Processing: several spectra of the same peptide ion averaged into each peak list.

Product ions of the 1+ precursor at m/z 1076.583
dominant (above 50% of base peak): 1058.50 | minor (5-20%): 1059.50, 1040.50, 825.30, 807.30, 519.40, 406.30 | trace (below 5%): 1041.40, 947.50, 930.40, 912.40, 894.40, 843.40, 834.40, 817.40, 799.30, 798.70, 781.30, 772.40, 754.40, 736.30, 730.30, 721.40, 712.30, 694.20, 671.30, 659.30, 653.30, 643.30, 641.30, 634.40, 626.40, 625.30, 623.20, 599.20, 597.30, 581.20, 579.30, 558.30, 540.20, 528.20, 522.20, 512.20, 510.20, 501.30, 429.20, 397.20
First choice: ELLSDITASK (99%)
Formula: C46H81N11O18 | Theoretical neutral mass: 1075.5761 Da | Matched intensity: 51% | Bonds covered: 2 of 9 | Residues whose order the peaks leave open: E1-L3, S4-D5, I6-K10
Peak annotations:
y5	519.40
y7 +SD	721.40
b6-H2O	653.30
b7-H2O	754.40
precursor-H2O	1058.50

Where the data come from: This one is from Gallus gallus. MS/MS fragmentation: CID. Fragment tolerance: 0.5 m/z.